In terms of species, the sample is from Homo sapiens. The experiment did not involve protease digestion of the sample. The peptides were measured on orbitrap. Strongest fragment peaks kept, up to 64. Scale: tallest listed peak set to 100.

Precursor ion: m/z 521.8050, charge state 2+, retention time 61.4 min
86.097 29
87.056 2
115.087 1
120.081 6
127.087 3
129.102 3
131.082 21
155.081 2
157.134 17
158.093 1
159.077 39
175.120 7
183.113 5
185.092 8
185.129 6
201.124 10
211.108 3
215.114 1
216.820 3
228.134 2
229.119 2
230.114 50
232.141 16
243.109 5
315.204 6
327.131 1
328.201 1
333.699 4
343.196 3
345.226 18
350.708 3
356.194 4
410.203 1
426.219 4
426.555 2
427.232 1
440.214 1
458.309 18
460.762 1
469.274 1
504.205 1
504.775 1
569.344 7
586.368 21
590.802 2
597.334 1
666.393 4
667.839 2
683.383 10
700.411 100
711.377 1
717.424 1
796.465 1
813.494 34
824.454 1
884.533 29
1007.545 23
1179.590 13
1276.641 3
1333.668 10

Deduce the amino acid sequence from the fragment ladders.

For precursor m/z 521.8050 and charge 2+: neutral mass 1041.595 Da.

The y series is read from the C-terminus and starts from water plus a proton (19.018):
y1 175.120: +156.102 = R
y2 232.141: +57.021 = G
y3 345.226: +113.085 = L/I
y4 458.309: +113.083 = L/I
y5 586.368: +128.059 = Q
y6 700.411: +114.043 = N
y7 813.494: +113.083 = L/I
y8 884.533: +71.039 = A
The gap from the last y ion to the whole peptide (MH+) is 158.07, which corresponds to a gap, perhaps A + S, or G + T

We read the b series from the N-terminus, starting from a proton (1.007):
b2 159.077: +158.070 = a gap, perhaps A + S, or G + T
b3 230.114: +71.037 = A
b4 343.196: +113.082 = L/I

Partial sequence: [158.070 Da]ALNQLLGR. Read L as L or I.

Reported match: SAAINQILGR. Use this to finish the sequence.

SA weighs 158.069, for the gap of 158.070.
Whole peptide: calculated 1041.593 Da, measured 1041.595.

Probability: 99%
Ion assignments:
immonium L/I 86.097
immonium N 87.056
a2 131.082
internal AI-28 157.134
y1-17 158.093
b2 159.077
y1 175.120
internal AI 185.129
y2-17 215.114
internal IN 228.134
b3 230.114
y2 232.141
internal NQ 243.109
a4 315.204
y3-17 328.201
b4 343.196
y3 345.226
y6(2+) 350.708
internal INQ 356.194
internal AINQ 427.232
b5-17 440.214
y4 458.309
internal INQI 469.274
y5-17 569.344
y5 586.368
y6-17 683.383
y6 700.411
y7-17 796.465
y7 813.494
y8 884.533